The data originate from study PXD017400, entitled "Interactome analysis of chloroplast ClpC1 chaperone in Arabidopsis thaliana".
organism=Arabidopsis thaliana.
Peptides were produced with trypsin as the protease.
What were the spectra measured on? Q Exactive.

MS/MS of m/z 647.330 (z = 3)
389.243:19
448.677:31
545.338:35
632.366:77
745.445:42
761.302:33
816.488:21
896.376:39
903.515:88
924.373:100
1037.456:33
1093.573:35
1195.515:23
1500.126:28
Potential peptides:
1) AESRDDSYLSALSGVLEK (0.90)
Mods: none; Molecular formula: C82H134N22O32; Theoretical neutral mass: 1938.9535 Da; Stretches of unproven order: A1-S7, G14-V15, L16-K18
Fragment ions:
m/z 389.24: y3+
m/z 545.34: y5+
m/z 632.37: y6+
m/z 745.45: y7+
m/z 761.30: b7+
m/z 816.49: y8+
m/z 896.38: a8+
m/z 903.52: y9+
m/z 924.37: b8+
m/z 1037.46: b9+
m/z 1195.52: b11+